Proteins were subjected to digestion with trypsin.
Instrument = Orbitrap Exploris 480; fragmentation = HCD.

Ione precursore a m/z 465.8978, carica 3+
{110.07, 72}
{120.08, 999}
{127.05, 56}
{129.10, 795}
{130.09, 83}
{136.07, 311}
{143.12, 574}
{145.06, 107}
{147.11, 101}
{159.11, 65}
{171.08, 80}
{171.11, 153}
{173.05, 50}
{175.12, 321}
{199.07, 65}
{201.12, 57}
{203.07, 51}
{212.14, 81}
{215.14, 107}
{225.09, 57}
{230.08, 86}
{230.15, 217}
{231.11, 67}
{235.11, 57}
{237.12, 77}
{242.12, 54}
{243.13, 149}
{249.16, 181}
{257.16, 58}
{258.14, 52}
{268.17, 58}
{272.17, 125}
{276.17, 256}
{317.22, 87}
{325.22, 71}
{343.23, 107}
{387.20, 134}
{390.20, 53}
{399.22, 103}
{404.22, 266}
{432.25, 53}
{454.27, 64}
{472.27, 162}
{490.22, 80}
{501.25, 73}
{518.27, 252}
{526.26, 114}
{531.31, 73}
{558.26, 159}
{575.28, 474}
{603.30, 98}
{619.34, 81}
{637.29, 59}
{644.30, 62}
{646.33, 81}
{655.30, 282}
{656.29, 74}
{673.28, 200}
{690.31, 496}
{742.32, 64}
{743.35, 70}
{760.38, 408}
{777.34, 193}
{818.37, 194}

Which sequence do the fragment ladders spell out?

The precursor has m/z 465.8978 and charge 3+, which gives a neutral mass of 1394.672 Da.

From a start of water plus a proton (19.018), the y ions read from the C-terminal end:
y1 175.12: +156.10 = R
y2 276.17: +101.05 = T
y3 404.22: +128.05 = Q
y4 518.27: +114.05 = N
y5 575.28: +57.01 = G
y6 690.31: +115.03 = maybe D
y7 777.34: +87.03 = S
Going from the last y ion to the whole peptide (MH+): 618.34 = an unresolved gap

Starting from a proton (1.007), the b series reads from the N-terminus:
b2 230.15: +229.14 = a gap (could be K + T, in either order)
b3 343.23: +113.08 = L/I
b4 472.27: +129.04 = E
b5 619.34: +147.07 = F

The steps fix (229.14 Da)LEFS(115.03 Da)GNQTR, where a mass stands for residues that they leave open. Each L may be isoleucine.

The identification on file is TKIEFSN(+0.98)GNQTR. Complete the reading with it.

229.14 Da is TK, whose residues add up to 229.143.
115.03 Da is N(+0.98), whose residues add up to 115.027.
Total: 1394.679 Da calculated, 1394.672 Da from the precursor.

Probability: 99%
Explained peaks: 120.08 imm(F) | 145.06 N(+0.98)G-28 internal | 173.05 N(+0.98)G internal | 175.12 y1 | 203.07 SN(+0.98) internal | 212.14 b2-18 | 215.14 IE-28 internal | 230.15 b2 | 235.11 FS internal | 243.13 IE internal | 276.17 y2 | 325.22 b3-18 | 343.23 b3 | 387.20 y3-17 | 390.20 IEF internal | 404.22 y3 | 472.27 b4 | 518.27 y4 | 558.26 y5-17 | 575.28 y5 | 619.34 b5 | 673.28 y6-17 | 690.31 y6 | 777.34 y7